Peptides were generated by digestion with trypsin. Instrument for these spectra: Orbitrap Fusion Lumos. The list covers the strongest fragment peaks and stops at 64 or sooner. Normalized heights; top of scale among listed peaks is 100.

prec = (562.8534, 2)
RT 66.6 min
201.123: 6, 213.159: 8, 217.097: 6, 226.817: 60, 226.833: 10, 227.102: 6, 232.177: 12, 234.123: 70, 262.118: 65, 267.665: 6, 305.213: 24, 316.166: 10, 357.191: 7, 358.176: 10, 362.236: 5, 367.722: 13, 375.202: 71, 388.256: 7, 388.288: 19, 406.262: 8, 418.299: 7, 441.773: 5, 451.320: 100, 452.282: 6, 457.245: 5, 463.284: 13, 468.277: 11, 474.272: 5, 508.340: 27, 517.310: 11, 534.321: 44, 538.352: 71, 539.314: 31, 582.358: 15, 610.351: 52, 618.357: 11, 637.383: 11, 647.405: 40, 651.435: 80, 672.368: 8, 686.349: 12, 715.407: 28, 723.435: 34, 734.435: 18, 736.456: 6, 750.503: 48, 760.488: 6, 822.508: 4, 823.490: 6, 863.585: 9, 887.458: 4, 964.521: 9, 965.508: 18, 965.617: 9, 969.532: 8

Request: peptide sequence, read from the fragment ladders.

The neutral mass is 1123.692 Da for the 2+ precursor at m/z 562.8534.

y ladder as read from the C-terminus, with water plus a proton (19.018) as the base:
y1 451.320: +432.302 = K(+304.21)
y2 538.352: +87.032 = S
y3 651.435: +113.083 = L/I
y4 750.503: +99.068 = V
y5 863.585: +113.082 = L/I
From the last y ion up to MH+: 261.11 = perhaps F + N (order unknown)

b ladder, read from the N-terminal end, beginning with a proton (1.007):
b2 262.118: +261.111 = perhaps F + N (order unknown)
b3 375.202: +113.084 = L/I
b4 474.272: +99.070 = V
What is left from the last b ion to MH+ less water: 632.42 = a stretch of undetermined residues

The steps fix <261.111>LVLSK(tmtpro), where a mass stands for residues that they leave open. Read L as L or I.

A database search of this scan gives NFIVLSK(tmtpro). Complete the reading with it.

261.111 = NF (calculated 261.111)
The whole peptide comes to 1123.693 Da, against 1123.692 measured.

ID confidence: almost certain, 98%
Peak assignments: 201.123 = internal-LS, 213.159 = internal-IV, 234.123 = a2, 262.118 = b2, 305.213 = cleaved tag, 357.191 = b3-H2O, 358.176 = b3-NH3, 375.202 = b3, 451.320 = y1, 457.245 = b4-NH3, 474.272 = b4, 538.352 = y2, 651.435 = y3, 750.503 = y4, 863.585 = y5